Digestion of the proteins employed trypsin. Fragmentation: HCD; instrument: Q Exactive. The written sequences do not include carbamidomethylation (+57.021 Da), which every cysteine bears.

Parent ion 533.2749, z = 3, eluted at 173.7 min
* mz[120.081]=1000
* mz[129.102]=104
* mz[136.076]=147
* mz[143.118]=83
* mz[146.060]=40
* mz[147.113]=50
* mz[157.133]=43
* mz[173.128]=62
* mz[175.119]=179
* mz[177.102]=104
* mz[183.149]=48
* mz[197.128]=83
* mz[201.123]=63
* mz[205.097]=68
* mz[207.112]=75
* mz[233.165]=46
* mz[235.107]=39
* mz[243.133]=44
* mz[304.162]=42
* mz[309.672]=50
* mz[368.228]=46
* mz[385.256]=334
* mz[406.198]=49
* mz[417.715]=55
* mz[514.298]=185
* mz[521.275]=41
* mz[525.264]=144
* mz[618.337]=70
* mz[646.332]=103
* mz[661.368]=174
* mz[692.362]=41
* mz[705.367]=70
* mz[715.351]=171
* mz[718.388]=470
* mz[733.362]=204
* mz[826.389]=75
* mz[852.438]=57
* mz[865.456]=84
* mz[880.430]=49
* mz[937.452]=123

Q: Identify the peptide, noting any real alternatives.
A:
  LRDGGFSFGFEPIR | 99%

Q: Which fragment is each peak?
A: 120.081 (Imm-F), 718.388 (y6), 385.256 (y3), 733.362 (b7), 514.298 (y4), 175.119 (y1), 661.368 (y5), 715.351 (b7-H2O), 937.452 (b9), 177.102 (int. GF-CO), 646.332 (b6), 865.456 (y7), 207.112 (int. FS-CO), 618.337 (a6), 705.367 (a7), 205.097 (int. GF), 852.438 (a8), 880.430 (b8), 368.228 (y3-NH3), 235.107 (int. FS)

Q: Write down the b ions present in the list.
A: b6, b7, b8 and b9.

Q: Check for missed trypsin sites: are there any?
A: Cleavage was missed after R2, for a total of 1.

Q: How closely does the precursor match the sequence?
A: m/z (calc) = 533.2756; error = -1.3 ppm.

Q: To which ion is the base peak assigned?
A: m/z 120.081 is due to Imm-F, that is, the immonium ion of phenylalanine.